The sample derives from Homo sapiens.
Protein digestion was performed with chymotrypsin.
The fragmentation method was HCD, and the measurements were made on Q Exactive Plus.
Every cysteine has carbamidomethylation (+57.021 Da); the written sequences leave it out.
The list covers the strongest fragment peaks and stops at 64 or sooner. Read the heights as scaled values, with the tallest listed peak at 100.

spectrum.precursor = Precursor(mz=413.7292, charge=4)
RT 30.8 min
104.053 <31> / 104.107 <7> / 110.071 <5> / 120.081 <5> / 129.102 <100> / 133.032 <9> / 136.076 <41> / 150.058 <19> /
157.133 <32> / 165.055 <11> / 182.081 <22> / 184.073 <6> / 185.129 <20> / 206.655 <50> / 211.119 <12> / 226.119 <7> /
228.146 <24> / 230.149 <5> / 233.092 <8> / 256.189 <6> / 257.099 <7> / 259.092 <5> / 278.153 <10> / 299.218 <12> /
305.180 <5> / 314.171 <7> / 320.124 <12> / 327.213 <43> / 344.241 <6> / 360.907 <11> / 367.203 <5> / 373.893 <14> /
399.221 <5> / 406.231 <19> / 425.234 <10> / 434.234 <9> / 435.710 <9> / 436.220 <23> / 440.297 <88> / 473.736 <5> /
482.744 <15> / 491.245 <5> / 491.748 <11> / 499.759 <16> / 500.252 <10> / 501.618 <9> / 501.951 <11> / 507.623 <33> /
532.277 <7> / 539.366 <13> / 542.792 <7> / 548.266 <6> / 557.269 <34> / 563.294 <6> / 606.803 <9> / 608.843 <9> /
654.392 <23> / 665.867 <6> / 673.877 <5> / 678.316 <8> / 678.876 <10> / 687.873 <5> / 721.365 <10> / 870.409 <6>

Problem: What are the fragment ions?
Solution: 150.058 [y1 +M]; 278.153 [y2 +K]; 436.220 [y4 +GT]; 870.409 [y7 +YRD]; 435.710 [y7++]; 499.759 [y8++ +K]; 557.269 [y9++ +D]; 606.803 [y10++ +V]; 228.146 [b2 +AR]; 327.213 [b3 +V]; 440.297 [b4 +I]; 539.366 [b5 +V]; 654.392 [b6 +D]; 608.843 [b10++]; 406.231 [b10+++]; 425.234 [b11+++ +G]; 687.873 [b12++ +T]; 501.618 [b13+++ +K]; 491.245 [y8-NH3++]; 548.266 [y9-H2O++]; 211.119 [b2-NH3]; 678.876 [b12-H2O++]; 299.218 [a3]; 230.149 [int TK]; 563.294 [int DKYR]; 104.053 [Imm-M]; 136.076 [Imm-Y]; 501.951 [b13+++ 13C]

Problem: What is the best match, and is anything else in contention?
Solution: ARVIVDKYRDGTKM, 99%

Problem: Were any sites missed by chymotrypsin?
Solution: Total missed: 1 (after Y8).

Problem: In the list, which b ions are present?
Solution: b2, b3, b4, b5, b6, b10, b11, b12 and b13.

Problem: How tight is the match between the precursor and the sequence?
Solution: Error in ppm: +0.1 (calculated m/z 413.7292).

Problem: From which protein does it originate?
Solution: 2',3'-cyclic-nucleotide 3'-phosphodiesterase (CNP, P09543), residues 67 to 80.